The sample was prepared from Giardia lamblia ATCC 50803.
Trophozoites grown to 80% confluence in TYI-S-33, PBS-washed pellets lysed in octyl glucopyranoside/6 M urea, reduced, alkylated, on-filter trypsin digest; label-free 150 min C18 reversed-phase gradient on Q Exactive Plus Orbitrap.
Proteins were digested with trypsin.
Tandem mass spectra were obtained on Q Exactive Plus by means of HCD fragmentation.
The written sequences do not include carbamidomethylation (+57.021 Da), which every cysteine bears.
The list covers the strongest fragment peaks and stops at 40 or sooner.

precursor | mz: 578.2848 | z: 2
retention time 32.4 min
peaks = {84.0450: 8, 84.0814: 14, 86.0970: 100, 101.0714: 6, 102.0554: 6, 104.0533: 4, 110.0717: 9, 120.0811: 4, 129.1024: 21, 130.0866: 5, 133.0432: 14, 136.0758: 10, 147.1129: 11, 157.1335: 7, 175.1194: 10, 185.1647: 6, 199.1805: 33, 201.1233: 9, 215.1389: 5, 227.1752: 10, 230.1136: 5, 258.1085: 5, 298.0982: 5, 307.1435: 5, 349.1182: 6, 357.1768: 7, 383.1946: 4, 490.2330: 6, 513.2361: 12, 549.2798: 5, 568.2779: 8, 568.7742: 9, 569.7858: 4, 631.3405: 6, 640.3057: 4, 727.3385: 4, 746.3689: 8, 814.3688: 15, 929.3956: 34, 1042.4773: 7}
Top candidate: ILDSSYNTSR - 0.99
Modified residues: none
Formula: C48H78N14O19
Error: -1.5 ppm
Organism: Giardia intestinalis
Observed mass: 1154.555 Da
Peak identities:
  86.0970 immonium L/I
  136.0758 immonium Y
  175.1194 y1
  199.1805 a2
  227.1752 b2
  513.2361 y9-NH3++
  640.3057 y5
  727.3385 y6
  814.3688 y7
  929.3956 y8
  1042.4773 y9